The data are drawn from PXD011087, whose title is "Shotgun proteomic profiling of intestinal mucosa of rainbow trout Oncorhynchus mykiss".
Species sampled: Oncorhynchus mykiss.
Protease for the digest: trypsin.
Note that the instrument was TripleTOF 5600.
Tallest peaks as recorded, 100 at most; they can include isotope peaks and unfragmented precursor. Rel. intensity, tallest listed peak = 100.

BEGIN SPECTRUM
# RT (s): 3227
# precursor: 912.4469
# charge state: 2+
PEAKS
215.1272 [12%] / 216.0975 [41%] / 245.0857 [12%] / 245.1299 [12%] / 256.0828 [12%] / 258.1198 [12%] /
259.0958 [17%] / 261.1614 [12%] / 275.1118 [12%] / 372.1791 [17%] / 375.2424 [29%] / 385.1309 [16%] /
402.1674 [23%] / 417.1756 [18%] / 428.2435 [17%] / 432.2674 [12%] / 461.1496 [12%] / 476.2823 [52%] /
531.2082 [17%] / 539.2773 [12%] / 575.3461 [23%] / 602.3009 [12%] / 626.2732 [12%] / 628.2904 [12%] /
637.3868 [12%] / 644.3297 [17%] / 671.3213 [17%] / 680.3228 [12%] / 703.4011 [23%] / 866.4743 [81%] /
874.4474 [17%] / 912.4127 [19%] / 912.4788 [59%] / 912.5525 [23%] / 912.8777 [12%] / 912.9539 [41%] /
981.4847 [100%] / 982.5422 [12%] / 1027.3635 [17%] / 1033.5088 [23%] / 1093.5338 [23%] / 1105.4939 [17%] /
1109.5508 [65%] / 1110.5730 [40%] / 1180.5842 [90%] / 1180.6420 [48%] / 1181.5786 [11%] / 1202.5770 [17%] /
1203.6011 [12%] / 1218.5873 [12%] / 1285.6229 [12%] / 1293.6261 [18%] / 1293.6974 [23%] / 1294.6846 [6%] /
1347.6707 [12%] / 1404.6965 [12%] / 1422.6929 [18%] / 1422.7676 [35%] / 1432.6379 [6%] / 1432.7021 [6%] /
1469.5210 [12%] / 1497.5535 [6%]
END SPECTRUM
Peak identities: y3 at 375.2424, y4 at 476.2823, y5 at 575.3461, y6 at 703.4011, y7 at 866.4743, y8 at 981.4847, y9 at 1109.5508, y10 at 1180.5842, y11 at 1293.6974, y12 at 1422.6929, b2 at 216.0975, b4 at 402.1674, b5 at 531.2082, y12-H2O at 1404.6965, b4-NH3 at 385.1309, b6-H2O at 626.2732, b13-NH3 at 1432.6379, internal EEL at 372.1791, y10 isotope at 1181.5786
Proposed sequence: NTGEELAQDYQVTLSR
Reliability: 0.99
Runners-up: none found
Modifications: none | Error: +5.2 ppm | Intensity explained: 47% | Bond coverage: 11 of 15 | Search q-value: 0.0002